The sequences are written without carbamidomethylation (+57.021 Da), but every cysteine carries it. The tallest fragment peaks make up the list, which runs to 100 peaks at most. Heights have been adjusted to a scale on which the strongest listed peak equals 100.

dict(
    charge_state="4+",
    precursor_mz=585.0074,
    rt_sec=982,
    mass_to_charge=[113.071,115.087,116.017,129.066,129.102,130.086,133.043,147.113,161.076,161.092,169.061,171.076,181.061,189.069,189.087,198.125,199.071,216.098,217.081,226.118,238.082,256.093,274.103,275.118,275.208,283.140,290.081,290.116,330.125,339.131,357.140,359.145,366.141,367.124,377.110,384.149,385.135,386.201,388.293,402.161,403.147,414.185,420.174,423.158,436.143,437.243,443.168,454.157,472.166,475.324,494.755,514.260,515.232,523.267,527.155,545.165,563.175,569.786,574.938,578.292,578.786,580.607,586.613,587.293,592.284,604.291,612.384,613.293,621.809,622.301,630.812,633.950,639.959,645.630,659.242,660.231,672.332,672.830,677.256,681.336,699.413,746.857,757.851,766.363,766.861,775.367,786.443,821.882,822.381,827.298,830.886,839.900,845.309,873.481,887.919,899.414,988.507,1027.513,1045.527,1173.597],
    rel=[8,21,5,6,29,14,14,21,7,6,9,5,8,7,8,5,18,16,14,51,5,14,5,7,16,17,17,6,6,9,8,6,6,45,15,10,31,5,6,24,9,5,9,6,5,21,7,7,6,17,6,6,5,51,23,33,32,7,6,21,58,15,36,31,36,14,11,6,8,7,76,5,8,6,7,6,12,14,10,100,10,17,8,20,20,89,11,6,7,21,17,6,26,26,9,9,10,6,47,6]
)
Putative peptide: EGSECPQGMTSQGDSSSHSLKK (99%)
Modified residues: only the fixed ones
Chemical formula: C91H149N29O39S2
Monoisotopic mass: 2336.0009 Da
Precursor error: -0.2 ppm
Explained intensity: 76%
Observed mass: 2336.000 Da
Fragment assignments: 129.102 (y1-18), 130.086 (y1-17), 133.043 (C(cam) immonium), 147.113 (y1), 161.076 (internal GM-28), 161.092 (internal TS-28), 169.061 (b2-18), 171.076 (internal TS-18), 189.069 (internal GM), 189.087 (internal TS), 198.125 (internal PQ-28), 199.071 (internal SE-18), 216.098 (internal SQ), 217.081 (internal SE), 226.118 (internal PQ), 256.093 (b3-18), 274.103 (b3), 275.208 (y2), 283.140 (internal PQG), 290.081 (internal EC), 290.116 (internal GMT), 377.110 (internal SEC), 385.135 (b4-18), 388.293 (y3), 403.147 (b4), 437.243 (y8(2+)), 443.168 (internal CPQG), 475.324 (y4), 494.755 (y9(2+)), 514.260 (y10-18(2+)), 515.232 (internal PQGMT), 523.267 (y10(2+)), 545.165 (b5-18), 563.175 (b5), 578.292 (y11-18(2+)), 578.786 (y11-17(2+)), 587.293 (y11(2+)), 592.284 (y17(3+)), 612.384 (y5), 621.809 (y12-18(2+)), 622.301 (y12-17(2+)), 630.812 (y12(2+)), 645.630 (y18(3+)), 660.231 (b6), 672.332 (y13-18(2+)), 672.830 (y13-17(2+)), 681.336 (y13(2+)), 699.413 (y6), 746.857 (y14(2+)), 766.363 (y15-18(2+)), 766.861 (y15-17(2+)), 775.367 (y15(2+)), 786.443 (y7), 827.298 (b8-18), 830.886 (y16-17(2+)), 845.309 (b8), 873.481 (y8), 887.919 (y17(2+)), 988.507 (y9), 1027.513 (y10-18), 1045.527 (y10), 1173.597 (y11)

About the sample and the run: Sample conditions: run type: standard. Fragmented by HCD. No biological sample was used; the peptides were synthesised.